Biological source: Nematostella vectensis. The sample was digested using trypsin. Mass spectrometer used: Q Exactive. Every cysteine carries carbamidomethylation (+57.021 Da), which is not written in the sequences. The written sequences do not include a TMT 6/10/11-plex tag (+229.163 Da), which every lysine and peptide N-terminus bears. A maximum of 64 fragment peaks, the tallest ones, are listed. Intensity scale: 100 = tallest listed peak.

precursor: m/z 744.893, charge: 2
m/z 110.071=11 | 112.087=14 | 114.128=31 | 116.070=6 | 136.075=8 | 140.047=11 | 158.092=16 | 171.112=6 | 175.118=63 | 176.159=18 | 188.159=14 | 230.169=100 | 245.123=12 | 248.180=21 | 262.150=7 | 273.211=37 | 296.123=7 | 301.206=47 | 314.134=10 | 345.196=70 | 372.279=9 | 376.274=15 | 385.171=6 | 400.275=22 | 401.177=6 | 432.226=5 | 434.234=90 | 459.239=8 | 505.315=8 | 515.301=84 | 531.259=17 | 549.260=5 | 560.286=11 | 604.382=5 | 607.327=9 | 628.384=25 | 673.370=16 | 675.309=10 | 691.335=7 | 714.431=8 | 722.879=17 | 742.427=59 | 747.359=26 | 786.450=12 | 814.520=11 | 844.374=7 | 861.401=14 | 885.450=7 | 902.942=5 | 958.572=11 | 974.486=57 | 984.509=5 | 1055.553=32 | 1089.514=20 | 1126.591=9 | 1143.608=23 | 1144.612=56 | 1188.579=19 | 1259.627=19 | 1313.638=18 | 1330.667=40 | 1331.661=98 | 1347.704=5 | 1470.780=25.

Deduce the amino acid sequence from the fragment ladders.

From precursor m/z 744.893 and charge 2+, the neutral mass comes to 1487.771 Da.

The y series goes from the C-terminus, and its starting value is water plus a proton (19.018):
y1 175.118: +156.100 = R
y2 262.150: +87.032 = S
y4 434.234: +172.084 = maybe A + T; order not shown
y5 549.260: +115.026 = D
y7 747.359: +198.099 = maybe P + T; order not shown
y8 861.401: +114.042 = N
y9 974.486: +113.085 = L/I
y10 1089.514: +115.028 = D
y11 1188.579: +99.065 = V
Taking the last y ion from MH+ leaves 300.20 = A with the terminal +229.16

Reading from the N-terminal end, the b series starts at a proton (1.007):
b1 301.206: +300.199 = A with the terminal +229.16
b2 400.275: +99.069 = V
b3 515.301: +115.026 = D
b4 628.384: +113.083 = L/I
b5 742.427: +114.043 = N
b(n) 1055.553: +313.126 = a stretch that the mass alone does not identify
b(n) 1126.591: +71.038 = A
Delta (MH+ - H2O - last b): 344.18 = a stretch that the mass alone does not identify

Joining the ladders at b 1126.591 and y 262.150: 101.05 = T

From these steps alone: AVDLN<198.099>DATSR. I and L are not distinguished.

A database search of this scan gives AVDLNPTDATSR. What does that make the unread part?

PT weighs 198.100, for the gap of 198.099.
Total: 1487.778 Da calculated, 1487.771 Da from the precursor.

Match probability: 0.99
Peak assignments:
230.169 cleaved tag
434.234 y4
515.301 b3
175.118 y1
742.427 b5
974.486 y9
301.206 b1
273.211 a1
1055.553 b8
747.359 y7
628.384 b4
400.275 b2
1089.514 y10
1188.579 y11
158.092 y1-NH3
861.401 y8
112.087 R-NH3 immonium
245.123 y2-NH3
314.134 internal-PTD
1126.591 b9
372.279 a2
714.431 a5
262.150 y2
844.374 y8-NH3
296.123 internal-PTD-H2O
385.171 internal-PTDA
549.260 y5